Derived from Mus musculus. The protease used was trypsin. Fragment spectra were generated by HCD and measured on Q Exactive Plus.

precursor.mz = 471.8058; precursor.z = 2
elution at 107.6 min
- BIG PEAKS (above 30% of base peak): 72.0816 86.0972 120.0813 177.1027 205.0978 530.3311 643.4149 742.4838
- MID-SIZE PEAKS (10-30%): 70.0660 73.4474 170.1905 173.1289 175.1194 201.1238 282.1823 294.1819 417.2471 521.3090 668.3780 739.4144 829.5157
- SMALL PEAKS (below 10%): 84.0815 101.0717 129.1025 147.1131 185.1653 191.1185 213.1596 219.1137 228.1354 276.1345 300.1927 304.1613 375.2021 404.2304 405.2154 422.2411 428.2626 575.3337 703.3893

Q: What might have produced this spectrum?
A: LSVLLLER
Certainty: 90%

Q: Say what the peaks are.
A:
y1	175.1194
y2	304.1613
y3	417.2471
y4	530.3311
y5	643.4149
y6	742.4838
y7	829.5157
b2	201.1238
b3	300.1927
b3-18	282.1823
a2	173.1289
int. VL-28	185.1653
int. VL	213.1596
immonium V	72.0816
immonium L/I	86.0972
Probably mixed in: GFAFVQFK, charge 2, m/z 472.26; its peaks: y1 147.1131, b2 205.0978, b3 276.1345, y2 294.1819, y3 422.2411, y4 521.3090, y5 668.3780, y6 739.4144